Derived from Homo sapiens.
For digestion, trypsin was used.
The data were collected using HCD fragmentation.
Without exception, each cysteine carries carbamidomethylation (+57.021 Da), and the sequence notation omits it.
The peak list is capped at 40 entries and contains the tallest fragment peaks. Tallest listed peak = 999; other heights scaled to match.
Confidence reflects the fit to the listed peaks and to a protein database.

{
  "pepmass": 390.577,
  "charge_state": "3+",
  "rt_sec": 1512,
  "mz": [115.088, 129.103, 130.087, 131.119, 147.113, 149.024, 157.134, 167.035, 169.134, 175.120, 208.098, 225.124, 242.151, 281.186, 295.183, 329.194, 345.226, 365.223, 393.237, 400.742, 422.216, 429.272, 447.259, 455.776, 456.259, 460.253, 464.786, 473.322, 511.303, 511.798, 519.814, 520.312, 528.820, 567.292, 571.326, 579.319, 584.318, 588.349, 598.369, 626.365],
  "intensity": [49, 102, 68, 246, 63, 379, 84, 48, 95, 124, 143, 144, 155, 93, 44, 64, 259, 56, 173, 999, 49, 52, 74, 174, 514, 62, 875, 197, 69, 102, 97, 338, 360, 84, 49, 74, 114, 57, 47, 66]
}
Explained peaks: 464.786 y8^2 | 456.259 internal AIRD | 528.820 y9^2 | 473.322 y4 | 242.151 b2 | 225.124 b2-NH3 | 129.103 y1-H2O | 519.814 y9-H2O^2 | 130.087 y1-NH3 | 147.113 y1 | 588.349 y5 | 429.272 y7^2 | 571.326 y5-NH3
Leading candidate: LQAIRDGLRK
Match probability: 99%
Elemental formula: C50H92N18O14
Theoretical neutral mass: 1168.7040 Da
Matched intensity: 40%
Protein match: Dickkopf-like protein 1 (DKKL1, Q9UK85)
Organism: Homo sapiens
Order not fixed by the main ion series: I4-R5, G7-R9